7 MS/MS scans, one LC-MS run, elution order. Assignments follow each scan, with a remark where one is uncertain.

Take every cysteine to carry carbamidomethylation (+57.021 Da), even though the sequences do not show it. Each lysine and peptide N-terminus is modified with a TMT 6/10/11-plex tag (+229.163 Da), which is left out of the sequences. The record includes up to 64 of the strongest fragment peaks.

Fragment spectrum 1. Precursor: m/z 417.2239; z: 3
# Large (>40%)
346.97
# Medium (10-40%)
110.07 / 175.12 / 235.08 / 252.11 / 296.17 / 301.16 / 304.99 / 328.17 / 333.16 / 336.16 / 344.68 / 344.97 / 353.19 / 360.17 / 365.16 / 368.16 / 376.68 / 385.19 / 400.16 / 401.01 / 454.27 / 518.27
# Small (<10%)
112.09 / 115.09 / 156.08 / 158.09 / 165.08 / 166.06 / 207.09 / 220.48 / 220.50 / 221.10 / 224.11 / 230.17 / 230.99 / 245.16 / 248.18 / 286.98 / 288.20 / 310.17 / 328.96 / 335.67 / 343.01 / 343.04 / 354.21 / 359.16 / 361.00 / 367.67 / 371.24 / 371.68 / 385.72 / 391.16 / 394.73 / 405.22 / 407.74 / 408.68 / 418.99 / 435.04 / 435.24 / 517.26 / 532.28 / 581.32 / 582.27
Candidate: no confident match

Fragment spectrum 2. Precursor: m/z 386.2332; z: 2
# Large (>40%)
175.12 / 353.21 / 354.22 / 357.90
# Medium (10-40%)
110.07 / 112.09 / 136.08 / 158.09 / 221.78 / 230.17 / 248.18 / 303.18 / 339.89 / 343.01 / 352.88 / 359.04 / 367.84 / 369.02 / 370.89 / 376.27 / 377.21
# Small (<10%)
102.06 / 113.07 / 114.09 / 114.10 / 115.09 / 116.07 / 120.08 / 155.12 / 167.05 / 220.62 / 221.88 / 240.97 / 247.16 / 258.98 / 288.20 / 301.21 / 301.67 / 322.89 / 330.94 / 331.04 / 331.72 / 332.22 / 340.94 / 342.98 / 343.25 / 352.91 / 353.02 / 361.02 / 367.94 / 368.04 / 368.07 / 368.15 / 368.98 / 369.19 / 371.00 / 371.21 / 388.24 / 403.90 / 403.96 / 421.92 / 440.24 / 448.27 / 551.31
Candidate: no confident match

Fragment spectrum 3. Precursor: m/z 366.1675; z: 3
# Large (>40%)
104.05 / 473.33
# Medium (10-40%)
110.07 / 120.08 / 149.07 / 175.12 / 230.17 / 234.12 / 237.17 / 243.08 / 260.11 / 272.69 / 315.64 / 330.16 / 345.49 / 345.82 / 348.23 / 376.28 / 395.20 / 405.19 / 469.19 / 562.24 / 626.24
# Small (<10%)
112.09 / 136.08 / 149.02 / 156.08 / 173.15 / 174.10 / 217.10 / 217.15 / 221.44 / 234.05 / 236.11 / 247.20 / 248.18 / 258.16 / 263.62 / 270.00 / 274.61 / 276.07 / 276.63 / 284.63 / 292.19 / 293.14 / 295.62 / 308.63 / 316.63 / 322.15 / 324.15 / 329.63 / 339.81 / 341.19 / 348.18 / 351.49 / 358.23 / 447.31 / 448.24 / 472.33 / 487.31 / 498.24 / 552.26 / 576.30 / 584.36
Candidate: no peptide assigned

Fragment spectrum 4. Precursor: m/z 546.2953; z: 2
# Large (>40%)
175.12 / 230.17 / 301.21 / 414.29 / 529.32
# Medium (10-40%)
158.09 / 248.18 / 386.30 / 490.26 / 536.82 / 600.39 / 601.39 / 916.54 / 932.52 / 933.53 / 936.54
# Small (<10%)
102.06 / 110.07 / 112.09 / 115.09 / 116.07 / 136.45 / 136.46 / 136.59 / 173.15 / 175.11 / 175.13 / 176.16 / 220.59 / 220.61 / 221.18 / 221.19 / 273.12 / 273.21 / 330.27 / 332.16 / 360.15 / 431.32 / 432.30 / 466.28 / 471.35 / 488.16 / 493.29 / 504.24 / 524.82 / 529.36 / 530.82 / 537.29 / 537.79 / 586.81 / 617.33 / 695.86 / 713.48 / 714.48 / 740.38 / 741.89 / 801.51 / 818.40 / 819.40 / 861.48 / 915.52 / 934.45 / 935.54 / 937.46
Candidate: NCISNVR - low
Peak identities:
112.09,imm R-NH3
158.09,y1-NH3
175.12,y1
230.17,cleaved tag
504.24,b2
537.29,precursor-H2O^2+
537.79,precursor-NH3^2+
617.33,b3
818.40,b5

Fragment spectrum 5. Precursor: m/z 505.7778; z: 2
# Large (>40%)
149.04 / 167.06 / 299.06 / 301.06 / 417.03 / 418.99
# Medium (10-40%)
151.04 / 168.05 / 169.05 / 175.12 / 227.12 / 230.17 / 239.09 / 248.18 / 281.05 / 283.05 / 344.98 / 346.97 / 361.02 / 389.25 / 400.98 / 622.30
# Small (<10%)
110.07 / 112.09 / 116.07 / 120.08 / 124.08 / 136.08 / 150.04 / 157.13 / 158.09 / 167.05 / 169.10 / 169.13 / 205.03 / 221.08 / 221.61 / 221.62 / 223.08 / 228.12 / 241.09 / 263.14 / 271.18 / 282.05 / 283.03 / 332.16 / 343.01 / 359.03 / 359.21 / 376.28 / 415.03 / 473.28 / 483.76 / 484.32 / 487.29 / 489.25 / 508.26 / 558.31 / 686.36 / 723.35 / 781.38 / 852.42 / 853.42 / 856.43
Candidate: unidentified

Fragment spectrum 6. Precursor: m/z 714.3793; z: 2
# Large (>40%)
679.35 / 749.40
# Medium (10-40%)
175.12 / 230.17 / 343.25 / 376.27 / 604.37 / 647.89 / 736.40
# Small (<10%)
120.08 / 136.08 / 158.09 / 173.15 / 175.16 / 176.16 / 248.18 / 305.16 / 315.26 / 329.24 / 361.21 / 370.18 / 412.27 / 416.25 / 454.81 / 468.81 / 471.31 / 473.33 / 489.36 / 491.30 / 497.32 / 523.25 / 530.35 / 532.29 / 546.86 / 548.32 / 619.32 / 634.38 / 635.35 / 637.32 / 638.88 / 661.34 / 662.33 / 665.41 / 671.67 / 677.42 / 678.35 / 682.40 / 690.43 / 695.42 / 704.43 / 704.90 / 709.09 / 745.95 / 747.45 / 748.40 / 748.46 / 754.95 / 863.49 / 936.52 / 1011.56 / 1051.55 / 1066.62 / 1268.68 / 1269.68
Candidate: IQYDPPYFR - low
Peak identities:
120.08,imm F
136.08,imm Y
158.09,y1-NH3
175.12,y1
230.17,cleaved tag
305.16,y2-NH3
315.26,a1
343.25,b1
471.31,b2
634.38,b3
662.33,y5-NH3
679.35,y5
749.40,b4
Likely co-fragmented peptide: RPVIQIGVDSITSGDK (3+, m/z 715.09): y1 376.27, y2 491.30, y3 548.32, y4 635.35, y5 736.40, y7 936.52, y8 1051.55

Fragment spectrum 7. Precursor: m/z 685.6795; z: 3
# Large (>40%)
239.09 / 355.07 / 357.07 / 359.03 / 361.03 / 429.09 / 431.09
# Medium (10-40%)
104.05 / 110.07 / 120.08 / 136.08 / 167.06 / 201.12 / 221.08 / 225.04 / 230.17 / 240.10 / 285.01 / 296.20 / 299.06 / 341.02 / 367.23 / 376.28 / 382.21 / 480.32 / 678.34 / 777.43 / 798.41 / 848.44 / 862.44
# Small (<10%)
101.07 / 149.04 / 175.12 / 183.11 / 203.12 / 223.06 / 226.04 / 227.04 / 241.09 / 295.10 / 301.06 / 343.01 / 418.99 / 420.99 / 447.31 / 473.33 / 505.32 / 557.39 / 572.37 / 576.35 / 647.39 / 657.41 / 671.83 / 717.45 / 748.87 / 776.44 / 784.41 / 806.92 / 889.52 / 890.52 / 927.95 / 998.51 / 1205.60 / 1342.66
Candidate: none found

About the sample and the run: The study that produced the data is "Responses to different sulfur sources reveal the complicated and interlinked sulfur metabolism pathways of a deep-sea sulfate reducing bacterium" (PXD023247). Origin (species): Oceanidesulfovibrio marinus. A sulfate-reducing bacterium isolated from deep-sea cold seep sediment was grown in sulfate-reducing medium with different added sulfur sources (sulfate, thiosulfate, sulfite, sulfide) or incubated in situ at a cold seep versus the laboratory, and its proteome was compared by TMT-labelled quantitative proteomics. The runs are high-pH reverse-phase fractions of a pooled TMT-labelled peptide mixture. Sample conditions: run type: fraction series; strain: CS1; material: cells. Proteolysis was carried out with trypsin. Fragmentation: HCD; instrument: Q Exactive Plus.